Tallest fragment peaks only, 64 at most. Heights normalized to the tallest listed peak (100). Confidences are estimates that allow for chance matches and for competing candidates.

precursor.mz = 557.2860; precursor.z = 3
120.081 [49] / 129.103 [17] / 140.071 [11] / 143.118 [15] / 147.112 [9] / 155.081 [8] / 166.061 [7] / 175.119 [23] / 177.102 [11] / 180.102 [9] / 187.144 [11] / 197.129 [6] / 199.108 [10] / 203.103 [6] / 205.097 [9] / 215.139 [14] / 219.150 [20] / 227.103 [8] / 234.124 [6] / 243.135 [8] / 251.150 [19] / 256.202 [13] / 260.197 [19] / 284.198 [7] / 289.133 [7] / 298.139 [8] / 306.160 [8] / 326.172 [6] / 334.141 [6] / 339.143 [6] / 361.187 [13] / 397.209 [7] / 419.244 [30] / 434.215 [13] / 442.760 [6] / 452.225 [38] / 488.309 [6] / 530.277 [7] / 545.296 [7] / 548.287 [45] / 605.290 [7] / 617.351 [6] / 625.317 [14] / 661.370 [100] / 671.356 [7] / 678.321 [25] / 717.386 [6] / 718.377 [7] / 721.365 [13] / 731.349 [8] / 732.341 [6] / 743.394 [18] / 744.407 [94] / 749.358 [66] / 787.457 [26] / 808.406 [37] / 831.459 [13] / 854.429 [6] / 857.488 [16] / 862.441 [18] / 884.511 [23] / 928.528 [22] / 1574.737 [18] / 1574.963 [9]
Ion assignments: 175.119: y(1)+ +R | 306.160: y(2)+ +M | 419.244: y(3)+ +L | 548.287: y(4)+ +E | 661.370: y(5)+ +L | 808.406: y(6)+ +M[Oxidation] | 251.150: b(2)+ +IH | 452.225: b(4)+ +SN | 678.321: b(6)+ +PE | 749.358: b(7)+ +A | 862.441: b(8)+ +I | 289.133: y(2)-NH3+ | 530.277: y(4)-H2O+ | 744.407: y(6)-CH4SO+ | 857.488: y(7)-CH4SO+ | 928.528: y(8)-CH4SO+ | 434.215: b(4)-H2O+ | 731.349: b(7)-H2O+ | 721.365: a(7)+ | 199.108: int(PE-CO) | 215.139: int(LE-CO) | 227.103: int(PE) | 243.135: int(LE) | 298.139: int(PEA) | 339.143: int(HSN)
What it could be:
  IHSNPEAIM[Oxidation]LELMR - 99%
Modifications: oxidation on M9
Chemical formula: C71H120N20O22S2
Calculated monoisotopic mass: 1668.8327 Da
Precursor mass error: +2.0 ppm
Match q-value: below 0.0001
Protein match: Cathepsin B-like cysteine proteinase (cb2, Q95PM1)
Position in protein: 245-258
Organism: Schistosoma mansoni
Observed mass: 1668.836 Da
Residues the ladder does not order: I1-H2, S3-N4, P5-E6
Further peaks fit a co-eluting peptide: ETPGLEIDLK (2+, m/z 557.80): 147.112: y(1)+ | 260.197: y(2)+ | 488.309: y(4)+ | 617.351: y(5)+ | 787.457: y(7)+ | 884.511: y(8)+

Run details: Species: Schistosoma mansoni. Conditions of this sample: material: esophageal fragment; time: adult, 45 days after mouse infection. Enzyme used for proteolysis: trypsin.